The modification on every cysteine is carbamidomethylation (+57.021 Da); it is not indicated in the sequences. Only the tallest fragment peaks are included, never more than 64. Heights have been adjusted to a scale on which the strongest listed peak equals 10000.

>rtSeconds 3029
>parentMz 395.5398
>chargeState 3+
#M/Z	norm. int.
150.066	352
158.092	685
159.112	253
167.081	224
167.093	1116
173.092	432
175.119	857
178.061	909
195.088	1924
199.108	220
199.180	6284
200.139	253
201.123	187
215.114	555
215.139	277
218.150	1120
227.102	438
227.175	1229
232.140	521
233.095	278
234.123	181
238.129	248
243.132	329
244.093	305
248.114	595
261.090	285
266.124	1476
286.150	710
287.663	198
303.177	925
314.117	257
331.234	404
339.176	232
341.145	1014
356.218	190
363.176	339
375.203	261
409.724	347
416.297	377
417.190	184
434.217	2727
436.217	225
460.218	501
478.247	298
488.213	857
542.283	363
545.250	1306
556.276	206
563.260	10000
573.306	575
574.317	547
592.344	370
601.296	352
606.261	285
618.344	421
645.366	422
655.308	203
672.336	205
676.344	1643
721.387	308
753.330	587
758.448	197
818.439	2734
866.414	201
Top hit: TAGHPENFLAK, 0.90
Modified residues: none | Elemental formula: C53H81N15O16 | Monoisotopic mass: 1183.5986 Da | Intensity explained: 12% | Cleavages seen: 7 of 10 | Organism: Ruegeria pomeroyi | Residues the ladder does not order: G3-H4, N7-F8, A10-K11
Annotated peaks:
b2: 173.092
y2-18: 200.139
y2-17: 201.123
y2: 218.150
y3: 331.234
y7^2: 409.724
y10^2: 542.283
y5: 592.344
y6: 721.387
y7: 818.439

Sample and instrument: Organisms in this study: Alteromonas macleodii and Ruegeria pomeroyi DSS-3. Peptides were generated by digestion with trypsin. These spectra were measured on Orbitrap Fusion.